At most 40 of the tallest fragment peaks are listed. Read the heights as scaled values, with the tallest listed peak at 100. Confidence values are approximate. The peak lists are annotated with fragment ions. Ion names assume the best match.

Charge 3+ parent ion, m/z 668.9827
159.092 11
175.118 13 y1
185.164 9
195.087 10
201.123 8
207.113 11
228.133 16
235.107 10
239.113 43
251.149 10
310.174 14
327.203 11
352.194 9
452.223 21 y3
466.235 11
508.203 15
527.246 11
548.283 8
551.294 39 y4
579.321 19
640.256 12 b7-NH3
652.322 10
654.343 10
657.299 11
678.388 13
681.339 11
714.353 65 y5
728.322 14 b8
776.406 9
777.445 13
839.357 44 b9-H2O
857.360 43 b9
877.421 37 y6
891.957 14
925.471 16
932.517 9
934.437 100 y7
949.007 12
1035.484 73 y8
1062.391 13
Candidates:
#1 QPDTTGGAEITGYYVNYR (prob. 99%)
Monoisotopic mass: 2003.9225 Da
Precursor mass error: +1.9 ppm
Bonds covered: 9 of 17
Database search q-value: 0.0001
Measured neutral mass: 2003.926 Da
Order taken from the database: Q1-A8, N16-Y17

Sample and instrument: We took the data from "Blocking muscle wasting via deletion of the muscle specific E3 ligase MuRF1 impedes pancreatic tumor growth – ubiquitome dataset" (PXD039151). The sample was sourced from Mus musculus. Conditions of this sample: material: tibialis anterior muscle (pooled); extract: diGly (K-ε-GG) ubiquitin remnant peptide enrichment. Enzyme used for proteolysis: trypsin. MS/MS on Orbitrap Fusion Lumos, fragmentation by HCD.